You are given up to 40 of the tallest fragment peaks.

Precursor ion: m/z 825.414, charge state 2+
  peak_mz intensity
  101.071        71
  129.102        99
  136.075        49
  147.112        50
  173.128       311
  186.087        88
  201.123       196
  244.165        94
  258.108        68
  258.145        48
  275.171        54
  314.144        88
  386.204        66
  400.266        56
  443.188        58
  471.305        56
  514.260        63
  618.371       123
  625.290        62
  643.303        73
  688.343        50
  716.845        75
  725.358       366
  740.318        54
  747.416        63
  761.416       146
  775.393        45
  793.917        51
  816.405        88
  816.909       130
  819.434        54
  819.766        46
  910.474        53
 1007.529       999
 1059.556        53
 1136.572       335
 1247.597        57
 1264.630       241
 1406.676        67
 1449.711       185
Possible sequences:
  TVGQQEPYEFARPK, probability 99%
PTMs: none
Monoisotopic mass: 1648.8209 Da
Share of listed intensity explained: 89%
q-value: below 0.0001
Stretches of unproven order: T1-V2
Peak assignments:
ion	m/z
imm(Q)	101.071
y1-H2O	129.102
imm(Y)	136.075
y1	147.112
a2	173.128
GQ internal	186.087
b2	201.123
y2	244.165
QE internal	258.108
b3	258.145
GQQ internal	314.144
b4	386.204
y3	400.266
GQQE internal	443.188
y4	471.305
b5	514.260
y5	618.371
b6-H2O	625.290
b6	643.303
y12-NH3^2	716.845
y12^2	725.358
y6	747.416
parent-H2O^2	816.405
parent-NH3^2	816.909
y7	910.474
y8	1007.529
y9	1136.572
y10-NH3	1247.597
y10	1264.630
b12	1406.676
y12	1449.711

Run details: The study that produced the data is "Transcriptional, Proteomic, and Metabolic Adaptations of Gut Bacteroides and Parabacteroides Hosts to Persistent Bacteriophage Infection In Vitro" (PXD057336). Digested with trypsin. Instrument and fragmentation method: Orbitrap Exploris 480, HCD.